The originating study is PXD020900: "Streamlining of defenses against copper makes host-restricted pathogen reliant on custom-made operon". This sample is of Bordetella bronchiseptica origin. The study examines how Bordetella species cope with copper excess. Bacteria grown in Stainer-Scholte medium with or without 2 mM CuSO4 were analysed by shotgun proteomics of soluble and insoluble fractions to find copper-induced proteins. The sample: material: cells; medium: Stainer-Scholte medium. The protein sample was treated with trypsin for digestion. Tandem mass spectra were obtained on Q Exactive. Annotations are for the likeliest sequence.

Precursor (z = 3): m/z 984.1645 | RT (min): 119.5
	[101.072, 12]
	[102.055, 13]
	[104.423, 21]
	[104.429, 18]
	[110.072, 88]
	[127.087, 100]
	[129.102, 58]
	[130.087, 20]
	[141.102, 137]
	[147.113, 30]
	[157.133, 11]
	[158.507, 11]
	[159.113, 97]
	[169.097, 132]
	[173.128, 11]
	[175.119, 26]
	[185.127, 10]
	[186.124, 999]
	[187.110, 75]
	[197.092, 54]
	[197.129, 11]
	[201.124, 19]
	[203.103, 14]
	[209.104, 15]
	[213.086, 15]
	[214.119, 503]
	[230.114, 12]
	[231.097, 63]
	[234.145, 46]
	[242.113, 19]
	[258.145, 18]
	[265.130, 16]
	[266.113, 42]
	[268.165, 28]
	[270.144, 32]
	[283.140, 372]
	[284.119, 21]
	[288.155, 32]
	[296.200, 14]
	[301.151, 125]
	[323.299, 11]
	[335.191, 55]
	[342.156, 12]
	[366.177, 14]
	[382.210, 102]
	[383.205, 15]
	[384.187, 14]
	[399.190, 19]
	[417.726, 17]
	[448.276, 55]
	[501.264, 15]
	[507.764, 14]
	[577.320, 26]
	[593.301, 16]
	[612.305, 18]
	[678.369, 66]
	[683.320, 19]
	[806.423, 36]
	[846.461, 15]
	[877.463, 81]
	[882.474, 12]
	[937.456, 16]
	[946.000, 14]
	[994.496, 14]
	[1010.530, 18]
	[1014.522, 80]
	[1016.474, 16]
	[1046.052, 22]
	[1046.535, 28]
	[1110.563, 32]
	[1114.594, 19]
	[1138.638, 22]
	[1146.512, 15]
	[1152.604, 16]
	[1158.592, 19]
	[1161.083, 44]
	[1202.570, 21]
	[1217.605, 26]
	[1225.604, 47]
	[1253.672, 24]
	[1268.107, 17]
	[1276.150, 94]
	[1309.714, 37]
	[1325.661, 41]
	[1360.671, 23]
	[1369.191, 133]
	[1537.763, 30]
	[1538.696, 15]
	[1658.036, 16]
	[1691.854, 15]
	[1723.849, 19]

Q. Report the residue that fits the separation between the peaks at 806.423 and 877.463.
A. Gap 71.040: alanine (A), residue mass 71.037.

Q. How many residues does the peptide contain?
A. Its length is 27 residues.

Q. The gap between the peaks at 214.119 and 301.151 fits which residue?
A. With a residue mass of 87.032, serine (S) matches the gap of 87.032.

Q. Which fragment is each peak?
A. 101.072 immonium Q; 102.055 immonium E; 110.072 immonium H; 129.102 y1-H2O; 130.087 y1-NH3; 147.113 y1; 159.113 int. VS-CO; 169.097 int. VS-H2O; 173.128 int. VT-CO; 186.124 a2; 187.110 int. VS; 197.092 b2-NH3; 197.129 int. PV; 201.124 int. VT; 203.103 int. TE-CO; 209.104 int. HA; 213.086 int. TE-H2O; 214.119 b2; 230.114 int. QT; 231.097 int. TE; 234.145 y2; 270.144 int. SVT-H2O; 283.140 b3-H2O; 284.119 b3-NH3; 288.155 int. SVT; 296.200 int. PVV; 301.151 b3; 335.191 y3; 382.210 b4-H2O; 383.205 int. RPE; 448.276 y4; 501.264 b5; 507.764 y9^2; 577.320 y5; 612.305 b6-H2O; 678.369 y6; 806.423 y7; 846.461 y15^2; 877.463 y8; 946.000 y17^2; 1010.530 y18^2; 1014.522 y9; 1046.052 y19^2; 1110.563 y20^2; 1161.083 y21^2; 1225.604 y22^2; 1276.150 y23^2; 1309.714 y12; 1325.661 y24^2; 1360.671 y25-NH3^2; 1369.191 y25^2

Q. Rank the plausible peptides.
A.
#1 NVSVTETEAEQARPEPVVHAQTELTSK [99%]

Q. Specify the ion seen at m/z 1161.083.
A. The peak at m/z 1161.083 is y21^2: the last 21 residues (TEAEQARPEPVVHAQTELTSK), charge 2+.

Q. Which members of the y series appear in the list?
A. y1, y2, y3, y4, y5, y6, y7, y8, y9, y12, y15, y17, y18, y19, y20, y21, y22, y23, y24 and y25.

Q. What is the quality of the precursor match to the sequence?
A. The theoretical value, m/z 984.1633, yields a relative error of +1.3 ppm.